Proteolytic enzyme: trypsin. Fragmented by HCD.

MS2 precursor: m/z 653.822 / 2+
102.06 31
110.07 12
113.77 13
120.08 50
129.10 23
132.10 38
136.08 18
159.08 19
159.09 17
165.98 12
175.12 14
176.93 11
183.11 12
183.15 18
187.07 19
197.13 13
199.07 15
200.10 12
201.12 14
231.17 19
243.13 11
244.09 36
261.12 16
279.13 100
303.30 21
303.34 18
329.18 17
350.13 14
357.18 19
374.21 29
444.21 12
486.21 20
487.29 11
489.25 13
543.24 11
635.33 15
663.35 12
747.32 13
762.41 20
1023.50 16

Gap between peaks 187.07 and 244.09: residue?
With a residue mass of 57.02, glycine (G) matches the gap of 57.02.

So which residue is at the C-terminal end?
L/I, leucine or isoleucine.

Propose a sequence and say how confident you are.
{"DAGLSTSDISEVL": "99%"}

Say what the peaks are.
102.06,immonium E
132.10,y1
159.08,a2
187.07,b2
231.17,y2
244.09,b3
329.18,a4
357.18,b4
444.21,b5
747.32,b8

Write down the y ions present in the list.
y1 and y2.

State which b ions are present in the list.
b2, b3, b4, b5 and b8.